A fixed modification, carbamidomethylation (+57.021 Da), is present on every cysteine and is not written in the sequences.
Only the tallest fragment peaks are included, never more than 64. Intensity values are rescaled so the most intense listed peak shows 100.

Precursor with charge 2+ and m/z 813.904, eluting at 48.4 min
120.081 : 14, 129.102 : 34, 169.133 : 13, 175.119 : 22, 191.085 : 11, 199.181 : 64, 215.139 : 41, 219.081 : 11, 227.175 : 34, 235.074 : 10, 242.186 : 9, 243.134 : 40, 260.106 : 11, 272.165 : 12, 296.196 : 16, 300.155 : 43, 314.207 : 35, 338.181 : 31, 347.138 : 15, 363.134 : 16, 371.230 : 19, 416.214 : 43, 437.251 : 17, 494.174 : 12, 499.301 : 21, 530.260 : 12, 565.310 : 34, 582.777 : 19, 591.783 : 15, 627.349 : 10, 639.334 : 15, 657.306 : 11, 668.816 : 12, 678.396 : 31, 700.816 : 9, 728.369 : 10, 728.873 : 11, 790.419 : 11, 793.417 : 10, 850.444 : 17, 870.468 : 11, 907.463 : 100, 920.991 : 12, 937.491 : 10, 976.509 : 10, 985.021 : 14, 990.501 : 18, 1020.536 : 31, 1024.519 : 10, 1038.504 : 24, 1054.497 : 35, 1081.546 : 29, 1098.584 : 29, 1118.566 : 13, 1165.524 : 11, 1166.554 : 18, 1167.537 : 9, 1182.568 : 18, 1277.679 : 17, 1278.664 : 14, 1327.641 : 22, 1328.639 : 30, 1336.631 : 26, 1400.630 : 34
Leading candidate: IISMQM(+15.99)GGDLGAVYR - very high
Theoretical neutral mass: 1625.7905 Da; Cleavages seen: 12 of 14; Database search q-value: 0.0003; Neutral mass: 1625.793 Da; Order not fixed by the main ion series: G11-A12
Fragment annotation:
907.463 y(9)
199.181 a(2)
1054.497 y(10)
314.207 b(3)
565.310 y(5)
227.175 b(2)
1400.630 y(13)
338.181 y(2)
678.396 y(6)
1336.631 y(13)-CH4SO
175.119 y(1)
582.777 y(11)-H2O 2+
1182.568 y(11)
990.501 y(10)-CH4SO
437.251 y(3)
850.444 y(8)
296.196 b(3)-H2O
347.138 internal SMQ
591.783 y(11) 2+
1118.566 y(11)-CH4SO
494.174 internal SMQM(+15.99)
668.816 y(13)-CH4SO 2+
1165.524 y(11)-NH3
657.306 y(12) 2+
191.085 internal SM-CO
219.081 internal SM
260.106 internal MQ
793.417 y(7)
700.816 y(13) 2+

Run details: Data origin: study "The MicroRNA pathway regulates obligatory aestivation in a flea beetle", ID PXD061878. The specimen is from Psylliodes chrysocephalus. Sample details: material: whole body, adult females (pool of 4). The sample was digested using trypsin. Acquisition: HCD on Q Exactive.